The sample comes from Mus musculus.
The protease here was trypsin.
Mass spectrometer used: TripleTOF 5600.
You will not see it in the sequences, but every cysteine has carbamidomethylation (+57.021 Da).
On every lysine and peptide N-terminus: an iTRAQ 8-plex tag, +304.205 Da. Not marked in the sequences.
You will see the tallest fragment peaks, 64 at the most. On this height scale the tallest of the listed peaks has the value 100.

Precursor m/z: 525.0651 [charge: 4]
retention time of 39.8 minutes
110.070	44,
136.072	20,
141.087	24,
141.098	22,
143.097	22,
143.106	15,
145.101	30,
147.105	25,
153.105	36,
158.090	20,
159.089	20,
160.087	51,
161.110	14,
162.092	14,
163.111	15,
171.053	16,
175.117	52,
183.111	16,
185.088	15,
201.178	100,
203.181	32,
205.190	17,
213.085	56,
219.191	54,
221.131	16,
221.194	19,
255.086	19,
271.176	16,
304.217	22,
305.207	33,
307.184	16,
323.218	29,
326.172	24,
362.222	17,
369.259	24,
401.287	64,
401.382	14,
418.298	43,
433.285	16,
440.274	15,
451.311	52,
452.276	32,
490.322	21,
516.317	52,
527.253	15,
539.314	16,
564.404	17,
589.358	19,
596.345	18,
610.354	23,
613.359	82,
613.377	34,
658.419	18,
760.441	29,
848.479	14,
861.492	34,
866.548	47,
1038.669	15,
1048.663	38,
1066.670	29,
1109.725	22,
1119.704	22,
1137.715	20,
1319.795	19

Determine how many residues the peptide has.
Residues: 13.

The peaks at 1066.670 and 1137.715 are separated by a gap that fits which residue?
They sit 71.045 apart, and that matches alanine (A) (residue mass 71.037).

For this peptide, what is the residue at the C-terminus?
R = arginine.

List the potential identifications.
KELSAVTFPDIIR - very strong, 99%

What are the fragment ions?
* 175.12 = y1
* 401.29 = y3
* 516.32 = y4
* 613.36 = y5
* 307.18 = y5^2
* 760.44 = y6
* 861.49 = y7
* 369.26 = b1^2
* 866.55 = b2
* 490.32 = b3^2
* 1066.67 = b4
* 1137.72 = b5
* 158.09 = y1-NH3
* 271.18 = y2-NH3
* 596.35 = y5-NH3
* 1048.66 = b4-H2O
* 1119.70 = b5-H2O
* 1319.80 = b7-H2O
* 1038.67 = a4
* 326.17 = int PDI